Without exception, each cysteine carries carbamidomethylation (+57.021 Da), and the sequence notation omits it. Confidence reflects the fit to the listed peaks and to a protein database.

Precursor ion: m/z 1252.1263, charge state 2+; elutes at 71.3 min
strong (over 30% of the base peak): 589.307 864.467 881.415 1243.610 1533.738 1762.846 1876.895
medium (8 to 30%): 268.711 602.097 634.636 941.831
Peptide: LVTEALDNNPQSIEDFKNGKDR
Confidence: possible
Lower-ranked matches: n/a
Ions assigned:
mz,ion
589.307,y5
864.467,y7
881.415,y15^2
1243.610,parent-NH3^2
1533.738,y13
1876.895,y16

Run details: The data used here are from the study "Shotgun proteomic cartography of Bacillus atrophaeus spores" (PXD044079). Sample: Bacillus atrophaeus ATCC 9372. Shotgun proteomics was used to catalogue the proteome of Bacillus atrophaeus spores, a biological indicator used to test decontamination procedures. Four spore protein samples were analysed. Conditions of this sample: strain: ATCC 9372; material: spores; extract: SDS-PAGE single band, trypsin digest. The digesting enzyme was trypsin. Instrument used: Q Exactive HF.